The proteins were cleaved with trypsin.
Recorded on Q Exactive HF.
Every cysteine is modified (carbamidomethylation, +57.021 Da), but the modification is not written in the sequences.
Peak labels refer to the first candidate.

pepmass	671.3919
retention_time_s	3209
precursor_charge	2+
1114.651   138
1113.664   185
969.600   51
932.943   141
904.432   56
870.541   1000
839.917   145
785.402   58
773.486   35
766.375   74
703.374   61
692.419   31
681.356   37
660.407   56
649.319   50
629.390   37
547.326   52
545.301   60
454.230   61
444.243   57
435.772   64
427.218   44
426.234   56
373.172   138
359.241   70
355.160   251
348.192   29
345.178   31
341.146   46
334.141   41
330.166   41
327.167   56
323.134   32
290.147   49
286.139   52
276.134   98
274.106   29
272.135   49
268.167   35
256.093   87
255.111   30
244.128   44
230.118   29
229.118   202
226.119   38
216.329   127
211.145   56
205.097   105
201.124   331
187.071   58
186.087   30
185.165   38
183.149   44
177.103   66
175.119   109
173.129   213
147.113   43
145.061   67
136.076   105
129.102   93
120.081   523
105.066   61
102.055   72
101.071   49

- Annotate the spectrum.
  y1 +R at 175.12 | y3 +IA at 359.24 | y5 +TS at 547.33 | y6 +L at 660.41 | y7 +L at 773.49 | y8 +P at 870.54 | y8^2 at 435.77 | y9 +V at 969.60 | y11 +GS at 1113.66 | b2 +VE at 229.12 | b3 +G at 286.14 | b4 +S at 373.17 | b4-18 at 355.16 | b5-18 at 454.23 | a2 at 201.12 | a4 at 345.18 | int. GS at 145.06 | int. PL-28 at 183.15 | int. EG at 187.07 | int. PL at 211.15 | int. GSV-18 at 226.12 | int. GSV at 244.13 | int. EGS-18 at 256.09 | int. EGS at 274.11 | imm E at 102.06

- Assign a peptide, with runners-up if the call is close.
  VEGSVPLLTSIAR - 99%

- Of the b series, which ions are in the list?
  b2, b3 and b4.

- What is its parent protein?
  Chlorophyll a-b binding protein, chloroplastic (CAUS1442_LOCUS6490, A0A7R9ZM77), residues 134 to 146.

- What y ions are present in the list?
  y1, y3, y5, y6, y7, y8, y9 and y11.

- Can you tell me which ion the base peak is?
  The annotation at m/z 870.541 is y8, which stands for the last 8 residues (PLLTSIAR), charge 1+.